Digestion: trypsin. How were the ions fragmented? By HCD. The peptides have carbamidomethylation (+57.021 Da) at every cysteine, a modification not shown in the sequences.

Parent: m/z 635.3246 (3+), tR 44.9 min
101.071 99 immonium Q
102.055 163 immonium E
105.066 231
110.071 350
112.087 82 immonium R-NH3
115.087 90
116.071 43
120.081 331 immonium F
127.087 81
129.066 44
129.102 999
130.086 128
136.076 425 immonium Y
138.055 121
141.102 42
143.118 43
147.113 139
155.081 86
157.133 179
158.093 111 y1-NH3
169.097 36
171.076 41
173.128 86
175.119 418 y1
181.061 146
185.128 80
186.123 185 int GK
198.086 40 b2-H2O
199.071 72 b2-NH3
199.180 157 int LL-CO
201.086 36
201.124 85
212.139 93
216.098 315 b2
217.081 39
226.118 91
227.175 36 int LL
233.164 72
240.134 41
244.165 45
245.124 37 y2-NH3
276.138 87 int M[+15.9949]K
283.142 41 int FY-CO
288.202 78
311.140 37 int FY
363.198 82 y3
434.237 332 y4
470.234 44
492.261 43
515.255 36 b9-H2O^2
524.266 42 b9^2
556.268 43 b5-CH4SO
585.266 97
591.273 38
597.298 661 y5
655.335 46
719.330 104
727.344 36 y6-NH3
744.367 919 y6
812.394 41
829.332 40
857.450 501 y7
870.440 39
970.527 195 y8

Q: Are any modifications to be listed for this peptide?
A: Yes; oxidation on M3.

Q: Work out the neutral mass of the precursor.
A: Mass (neutral) 1902.952 Da, computed as (m/z − 1.00728) × 3.

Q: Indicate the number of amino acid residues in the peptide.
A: Its length is 16 residues.

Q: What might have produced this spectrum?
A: SQM[+15.9949]KEEGKLLFYATSR, firm

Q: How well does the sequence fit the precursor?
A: Theoretical m/z = 635.3243, thus error = +0.5 ppm.

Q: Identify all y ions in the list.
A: y1, y3, y4, y5, y6, y7 and y8.

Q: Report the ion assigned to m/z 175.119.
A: m/z 175.119 is identified as y1, representing the last residue (R), charge 1+.